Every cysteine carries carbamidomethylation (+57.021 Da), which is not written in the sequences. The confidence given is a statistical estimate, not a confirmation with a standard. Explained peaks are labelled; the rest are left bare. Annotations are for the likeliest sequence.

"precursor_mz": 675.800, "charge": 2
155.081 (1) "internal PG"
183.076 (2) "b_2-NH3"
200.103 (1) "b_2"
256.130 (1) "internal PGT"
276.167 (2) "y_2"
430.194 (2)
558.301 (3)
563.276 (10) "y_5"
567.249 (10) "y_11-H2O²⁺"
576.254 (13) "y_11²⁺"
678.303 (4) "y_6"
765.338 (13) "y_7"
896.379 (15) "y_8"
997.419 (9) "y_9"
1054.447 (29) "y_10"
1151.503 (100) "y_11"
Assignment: AQPGTMSN[Deamidated]GTETR
Assignment confidence: 0.99
PTMs: deamidation on N8; Theoretical neutral mass: 1349.5881 Da; Share of listed intensity explained: 98%; Bond coverage: 8 of 12; Measured neutral mass: 1349.585 Da; Order not fixed by the main ion series: A1-Q2, G9-E11, T12-R13

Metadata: Species of origin: Homo sapiens. Sample details: clinical group: ovarian cancer metastasis; extract: ECM enrichment, urea solubilization, trypsin digest. Digested with trypsin. For these measurements the instrument was Q Exactive.